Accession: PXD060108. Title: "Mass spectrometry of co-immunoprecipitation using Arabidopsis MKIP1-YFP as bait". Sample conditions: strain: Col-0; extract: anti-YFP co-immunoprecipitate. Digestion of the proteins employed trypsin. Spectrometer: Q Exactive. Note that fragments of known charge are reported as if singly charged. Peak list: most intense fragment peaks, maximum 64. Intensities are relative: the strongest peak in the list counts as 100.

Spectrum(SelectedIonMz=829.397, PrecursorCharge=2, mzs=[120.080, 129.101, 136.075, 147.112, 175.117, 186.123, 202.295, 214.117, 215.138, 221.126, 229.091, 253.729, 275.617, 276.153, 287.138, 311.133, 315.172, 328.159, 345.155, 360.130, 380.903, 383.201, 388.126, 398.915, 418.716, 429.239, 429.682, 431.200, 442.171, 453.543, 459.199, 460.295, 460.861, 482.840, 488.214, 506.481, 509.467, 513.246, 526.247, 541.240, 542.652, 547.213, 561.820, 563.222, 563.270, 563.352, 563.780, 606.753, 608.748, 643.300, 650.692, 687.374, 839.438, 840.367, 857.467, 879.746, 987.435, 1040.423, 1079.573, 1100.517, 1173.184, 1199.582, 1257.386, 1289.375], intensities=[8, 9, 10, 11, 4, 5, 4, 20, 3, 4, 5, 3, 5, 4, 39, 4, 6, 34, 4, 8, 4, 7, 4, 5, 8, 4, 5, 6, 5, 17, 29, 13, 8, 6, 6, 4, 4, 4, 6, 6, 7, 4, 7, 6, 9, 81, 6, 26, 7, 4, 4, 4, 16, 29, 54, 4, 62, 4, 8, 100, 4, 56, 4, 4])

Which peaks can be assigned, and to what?
120.080 immonium F; 129.101 y1-18; 136.075 immonium Y; 147.112 y1; 186.123 a2; 214.117 b2; 229.091 internal NN; 311.133 b3-17; 328.159 b3; 345.155 internal NMV; 360.130 internal NNM; 442.171 b4-17; 459.199 b4; 526.247 y4; 541.240 b5-17; 840.367 y7; 987.435 y8; 1100.517 y9; 1199.582 y10

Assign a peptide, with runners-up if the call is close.
VNNMVLFDQATYDK
Conf.: 99%

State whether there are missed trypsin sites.
The peptide contains none.

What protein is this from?
Small ribosomal subunit protein eS25z (RPS25A, Q9SIW5), residues 37 to 50; it is shared, with other genes numbering 5.

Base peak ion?
m/z 1100.517 is labelled y9, which refers to the last 9 residues (LFDQATYDK), charge 1+.